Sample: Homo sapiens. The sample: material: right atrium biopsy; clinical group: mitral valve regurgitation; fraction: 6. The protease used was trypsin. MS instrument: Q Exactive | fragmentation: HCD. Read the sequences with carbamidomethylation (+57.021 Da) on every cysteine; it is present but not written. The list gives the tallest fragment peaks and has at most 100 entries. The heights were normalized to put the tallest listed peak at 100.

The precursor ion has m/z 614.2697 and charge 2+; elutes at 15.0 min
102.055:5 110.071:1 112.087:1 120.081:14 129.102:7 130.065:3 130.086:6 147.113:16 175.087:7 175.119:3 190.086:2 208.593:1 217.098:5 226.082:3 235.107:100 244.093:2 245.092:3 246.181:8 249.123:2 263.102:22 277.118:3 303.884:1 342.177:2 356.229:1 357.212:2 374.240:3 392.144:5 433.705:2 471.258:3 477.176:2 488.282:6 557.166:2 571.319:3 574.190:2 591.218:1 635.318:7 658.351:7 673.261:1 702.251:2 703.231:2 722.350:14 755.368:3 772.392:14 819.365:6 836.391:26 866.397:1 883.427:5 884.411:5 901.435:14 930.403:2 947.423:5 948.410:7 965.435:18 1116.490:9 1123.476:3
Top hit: DFENSM[Oxidation]NQVK
Confidence in the match: near certain, 99%
Not ruled out: n/a
Modified residues: oxidation on M6; Chemical formula: C50H78N14O20S; Theoretical neutral mass: 1226.5238 Da; Mass error: +0.9 ppm; Explained intensity: 84%; Backbone bonds with an ion: 8 of 9; Species: Homo sapiens
Peak labels:
102.055	immonium E
120.081	immonium F
129.102	y1-H2O
130.086	y1-NH3
147.113	y1
226.082	int(EN-H2O)
235.107	a2
244.093	int(EN)
245.092	b2-H2O
246.181	y2
249.123	int(FE-CO)
263.102	b2
277.118	int(FE)
342.177	int(NQV)
356.229	y3-H2O
357.212	y3-NH3
374.240	y3
392.144	b3
471.258	y4-NH3
477.176	int(SM[Oxidation]NQ)
488.282	y4
571.319	y5-CH4SO
635.318	y5
658.351	y6-CH4SO
722.350	y6
772.392	y7-CH4SO
819.365	y7-NH3
836.391	y7
901.435	y8-CH4SO
947.423	y8-H2O
948.410	y8-NH3
965.435	y8